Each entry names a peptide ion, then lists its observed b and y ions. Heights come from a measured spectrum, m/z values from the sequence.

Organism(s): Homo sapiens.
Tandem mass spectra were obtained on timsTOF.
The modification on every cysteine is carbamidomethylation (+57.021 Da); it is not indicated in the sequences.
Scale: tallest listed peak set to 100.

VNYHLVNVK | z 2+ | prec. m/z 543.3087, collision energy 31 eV
214.119	47	b2
360.224	36	y3
459.293	40	y4
514.241	100	b4
572.377	37	y5
627.325	34	b5
709.436	66	y6
726.393	52	b6
840.436	29	b7
872.499	10	y7
939.505	17	b8
986.542	16	y8

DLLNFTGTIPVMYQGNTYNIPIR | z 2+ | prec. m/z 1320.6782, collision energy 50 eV
385.256	56	y3
612.383	42	y5
862.430	31	b8
975.515	100	b9
1047.558	48	y9
1338.680	17	y11
1469.721	27	y12

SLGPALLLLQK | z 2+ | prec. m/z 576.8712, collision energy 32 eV
258.145	46	b3
275.171	32	y2
355.198	68	b4
388.255	53	y3
501.340	52	y4
539.319	70	b6
614.424	32	y5
652.403	35	b7
727.508	100	y6
765.487	38	b8
798.545	79	y7
878.571	45	b9
895.598	66	y8
952.619	22	y9

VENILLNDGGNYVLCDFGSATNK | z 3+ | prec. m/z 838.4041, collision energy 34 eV
229.118	46	b2
261.156	40	y2
343.161	40	b3
456.245	19	b4
500.214	74	y9++
569.329	22	b5
577.294	100	y6
682.413	34	b6
724.362	29	y7
796.456	34	b7
839.389	19	y8
911.483	32	b8
972.941	24	y18++
999.420	32	y9
1112.504	38	y10
1139.569	29	b11
1211.573	20	y11
1302.632	19	b12
1401.701	19	b13

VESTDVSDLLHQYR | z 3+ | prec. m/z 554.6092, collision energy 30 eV
229.118	14	b2
302.154	16	y4++
316.150	14	b3
338.182	24	y2
358.696	18	y5++
415.238	10	y6++
466.241	74	y3
472.751	20	y7++
516.267	95	y8++
532.225	13	b5
565.801	59	y9++
603.300	53	y4
623.315	33	y10++
631.293	10	b6
673.839	13	y11++
716.384	100	y5
717.355	87	y12++
718.325	11	b7
781.876	34	y13++
829.468	16	y6
833.352	7	b8
944.495	19	y7
1031.527	79	y8
1130.595	23	y9
1245.622	14	y10
1346.670	5	y11

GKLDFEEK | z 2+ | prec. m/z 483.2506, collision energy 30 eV
276.155	31	y2
405.198	52	y3
414.235	72	b4
552.266	36	y4
561.303	43	b5
667.293	29	y5
690.346	57	b6
780.377	100	y6
819.388	54	b7

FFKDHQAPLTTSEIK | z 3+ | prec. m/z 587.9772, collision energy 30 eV
260.197	24	y2
295.144	27	b2
389.239	27	y3
437.714	52	b7++
444.755	75	y8++
476.271	27	y4
577.319	25	y5
593.306	16	b10++
612.833	52	y11++
670.346	31	y12++
678.367	100	y6
734.394	24	y13++
791.451	25	y7
803.383	21	b6
807.928	62	y14++
808.409	71	b14++
874.421	15	b7
888.504	37	y8
959.541	15	y9
971.473	13	b8
1087.599	18	y10

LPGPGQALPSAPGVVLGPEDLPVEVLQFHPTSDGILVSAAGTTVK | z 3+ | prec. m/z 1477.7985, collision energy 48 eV
505.298	64	y5
576.335	79	y6
734.404	54	y8
833.473	31	y9
1135.605	100	y22++

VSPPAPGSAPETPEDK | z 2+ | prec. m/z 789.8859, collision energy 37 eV
262.140	79	y2
284.160	55	b3
381.213	45	b4
452.250	34	b5
488.235	88	y4
606.325	58	b7
693.357	100	b8
718.325	30	y6
764.394	55	b9
815.378	30	y7
886.415	58	y8
1030.469	56	y10
1091.537	51	b12
1127.521	69	y11
1198.559	51	y12
1295.611	20	y13
1392.664	31	y14

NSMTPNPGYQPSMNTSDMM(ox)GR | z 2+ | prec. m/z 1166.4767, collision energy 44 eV
645.266	100	b6
813.323	76	y7
927.366	66	y8
1058.406	38	y9
1090.462	31	b10